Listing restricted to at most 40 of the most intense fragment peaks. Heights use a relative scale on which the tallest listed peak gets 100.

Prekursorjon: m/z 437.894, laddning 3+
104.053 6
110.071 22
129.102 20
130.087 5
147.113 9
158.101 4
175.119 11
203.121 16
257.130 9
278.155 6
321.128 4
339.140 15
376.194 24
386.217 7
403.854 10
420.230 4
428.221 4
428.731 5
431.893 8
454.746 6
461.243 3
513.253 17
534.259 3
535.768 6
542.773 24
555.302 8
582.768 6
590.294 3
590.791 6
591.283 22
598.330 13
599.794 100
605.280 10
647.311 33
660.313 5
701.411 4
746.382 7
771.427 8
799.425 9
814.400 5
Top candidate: INNRGPFHSNR
P(correct): 0.99
Chemical formula: C55H86N22O16 | Theoretical neutral mass: 1310.6592 Da | Intensity explained: 61% | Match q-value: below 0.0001 | Protein: Probable endolytic peptidoglycan transglycosylase RlpA (rlpA, B2UQM0) | Residues: 124-134 | Protein's organism: Akkermansia muciniphila | Order not fixed by the main ion series: N3-R4, P6-F7, S9-N10
Peak labels:
- y(1), 175.12
- y(3), 376.19
- y(4), 513.25
- y(4) 2+, 257.13
- y(7), 814.40
- y(9) 2+, 542.77
- y(10) 2+, 599.79
- b(5), 555.30
- b(5) 2+, 278.16
- b(7), 799.43
- y(9)-NH3 2+, 534.26
- y(10)-H2O 2+, 590.79
- y(10)-NH3 2+, 591.28
- a(7), 771.43
- p-H2O 3+, 431.89
- int. HSN-H2O, 321.13
- int. HSN, 339.14
- immonium H, 110.07

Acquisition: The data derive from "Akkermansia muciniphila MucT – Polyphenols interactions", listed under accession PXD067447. Material from Akkermansia muciniphila ATCC BAA-835 was analysed. Conditions of this sample: strain: MucT (ATCC BAA-835); material: cells; medium: basal medium; treatment: vehicle control; time: 12 h. For digestion, trypsin was used. The measurements used Orbitrap Exploris 480 as the mass spectrometer and HCD for fragmentation.